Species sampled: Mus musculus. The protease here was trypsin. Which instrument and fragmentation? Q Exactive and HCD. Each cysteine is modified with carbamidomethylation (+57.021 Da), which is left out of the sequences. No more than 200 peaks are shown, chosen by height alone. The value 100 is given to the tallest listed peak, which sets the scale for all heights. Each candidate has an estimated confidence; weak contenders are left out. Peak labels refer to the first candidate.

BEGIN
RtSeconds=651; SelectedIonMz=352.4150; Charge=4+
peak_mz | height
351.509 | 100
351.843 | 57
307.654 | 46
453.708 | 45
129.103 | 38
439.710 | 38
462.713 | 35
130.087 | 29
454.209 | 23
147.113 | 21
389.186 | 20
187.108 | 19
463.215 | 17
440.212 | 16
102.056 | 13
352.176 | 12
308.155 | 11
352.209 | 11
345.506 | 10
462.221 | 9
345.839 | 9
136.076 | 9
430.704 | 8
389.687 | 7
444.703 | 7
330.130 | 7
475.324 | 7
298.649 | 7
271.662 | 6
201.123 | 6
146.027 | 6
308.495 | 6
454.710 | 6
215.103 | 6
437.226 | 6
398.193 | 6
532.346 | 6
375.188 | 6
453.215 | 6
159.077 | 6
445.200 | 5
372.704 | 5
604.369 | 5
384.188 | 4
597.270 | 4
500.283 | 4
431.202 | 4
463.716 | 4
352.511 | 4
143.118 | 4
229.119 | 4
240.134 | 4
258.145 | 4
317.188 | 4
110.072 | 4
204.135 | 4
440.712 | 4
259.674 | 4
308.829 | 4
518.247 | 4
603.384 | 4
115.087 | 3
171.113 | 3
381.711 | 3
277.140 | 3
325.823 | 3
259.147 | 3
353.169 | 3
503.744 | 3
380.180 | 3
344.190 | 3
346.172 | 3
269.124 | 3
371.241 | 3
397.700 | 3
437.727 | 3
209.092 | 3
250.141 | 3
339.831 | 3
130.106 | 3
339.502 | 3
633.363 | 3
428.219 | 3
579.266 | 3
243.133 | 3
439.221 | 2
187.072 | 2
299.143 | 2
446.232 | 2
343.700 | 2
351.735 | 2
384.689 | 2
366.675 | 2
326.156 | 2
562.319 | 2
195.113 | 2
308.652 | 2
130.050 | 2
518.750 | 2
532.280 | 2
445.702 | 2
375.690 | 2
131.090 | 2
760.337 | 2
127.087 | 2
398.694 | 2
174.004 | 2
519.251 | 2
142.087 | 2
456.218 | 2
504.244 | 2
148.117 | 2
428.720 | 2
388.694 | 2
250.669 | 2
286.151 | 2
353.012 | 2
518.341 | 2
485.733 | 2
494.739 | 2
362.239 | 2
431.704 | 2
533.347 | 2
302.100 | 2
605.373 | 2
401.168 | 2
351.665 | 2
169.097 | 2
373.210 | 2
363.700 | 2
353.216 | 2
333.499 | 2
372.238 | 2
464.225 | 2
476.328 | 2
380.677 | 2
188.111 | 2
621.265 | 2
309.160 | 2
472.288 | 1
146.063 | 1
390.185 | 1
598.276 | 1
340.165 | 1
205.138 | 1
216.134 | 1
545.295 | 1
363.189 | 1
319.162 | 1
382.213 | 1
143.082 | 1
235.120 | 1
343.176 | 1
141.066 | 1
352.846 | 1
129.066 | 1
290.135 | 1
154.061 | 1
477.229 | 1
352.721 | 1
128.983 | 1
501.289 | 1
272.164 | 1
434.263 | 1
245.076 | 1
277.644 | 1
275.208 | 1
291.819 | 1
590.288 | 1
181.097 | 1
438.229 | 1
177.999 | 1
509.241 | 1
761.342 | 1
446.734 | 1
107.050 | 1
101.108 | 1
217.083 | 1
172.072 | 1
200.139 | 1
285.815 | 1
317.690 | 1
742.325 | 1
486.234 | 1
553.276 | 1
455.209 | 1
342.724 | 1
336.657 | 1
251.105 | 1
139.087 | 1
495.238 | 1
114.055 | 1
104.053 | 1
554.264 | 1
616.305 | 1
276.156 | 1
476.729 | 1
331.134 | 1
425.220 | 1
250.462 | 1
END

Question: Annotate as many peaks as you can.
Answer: 101.11 immonium K, 102.06 immonium E, 129.10 y1-H2O, 130.09 y1-NH3, 130.11 y1-H2O 13C, 131.09 y1-NH3 13C, 147.11 y1, 148.12 y1 13C, 187.11 a2, 188.11 a2 13C, 215.10 b2, 250.67 y4-H2O^2, 259.67 y4^2, 275.21 y2, 302.10 internal-DAD, 317.19 y5^2, 317.69 y5^2 13C, 330.13 b3, 331.13 b3 13C, 372.24 internal-SRK, 372.70 y6-H2O^2, 373.21 y6-H2O^2 13C, 381.71 y6^2, 382.21 y6^2 13C, 401.17 b4, 437.23 y7-H2O^2, 437.73 y7-H2O^2 13C, 438.23 y7-H2O^2 13C2, 446.23 y7^2, 446.73 y7^2 13C, 494.74 y8-H2O^2, 495.24 y8-H2O^2 13C, 503.74 y8^2, 504.24 y8^2 13C, 518.34 y4, 633.36 y5

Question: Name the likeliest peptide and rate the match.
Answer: DVDADEEDSRKK (98%)

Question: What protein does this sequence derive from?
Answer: Eukaryotic translation initiation factor 2 subunit 2 (Eif2s2, Q99L45), residues 53 to 64.

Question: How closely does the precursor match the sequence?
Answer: Using the theoretical m/z of 352.4153, one obtains an error of -0.9 ppm.

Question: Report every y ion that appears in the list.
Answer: y1, y2, y4, y5, y6, y7 and y8.

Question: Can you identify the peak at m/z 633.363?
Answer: The identity of the m/z 633.363 peak is y5: the last 5 residues (DSRKK), charge 1+.